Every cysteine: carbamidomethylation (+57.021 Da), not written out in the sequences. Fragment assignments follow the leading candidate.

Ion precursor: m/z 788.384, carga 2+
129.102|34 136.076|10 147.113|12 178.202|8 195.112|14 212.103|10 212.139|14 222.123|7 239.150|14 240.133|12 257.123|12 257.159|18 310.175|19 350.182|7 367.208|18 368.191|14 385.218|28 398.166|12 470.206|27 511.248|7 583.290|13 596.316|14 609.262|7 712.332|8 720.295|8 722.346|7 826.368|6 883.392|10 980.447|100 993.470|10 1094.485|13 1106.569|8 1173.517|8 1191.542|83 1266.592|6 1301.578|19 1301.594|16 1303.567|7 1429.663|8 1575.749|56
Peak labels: 129.102 y_1-H2O | 136.076 immonium Y | 147.113 y_1 | 212.103 internal PN | 239.150 b_2-H2O | 240.133 b_2-NH3 | 257.123 internal QQ | 257.159 b_2 | 310.175 y_2 | 367.208 b_3-H2O | 368.191 b_3-NH3 | 385.218 b_3 | 398.166 internal PGNE | 470.206 y_3 | 511.248 internal PGNEL | 583.290 y_4 | 596.316 b_5 | 609.262 internal PNPGNE | 712.332 y_5 | 826.368 y_6 | 883.392 y_7 | 980.447 y_8 | 993.470 b_9 | 1094.485 y_9 | 1106.569 b_10 | 1173.517 y_10-H2O | 1191.542 y_10 | 1266.592 b_11 | 1301.594 y_11-H2O | 1429.663 b_12 | 1575.749 precursor
Sequence: KQQPNPGNELCYK
Reliability: very high
Modified residues: only the fixed ones | Cleavages seen: 11 of 12 | Observed mass: 1574.753 Da

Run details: The proteins had been digested by trypsin. The spectra were recorded on Orbitrap Fusion Lumos.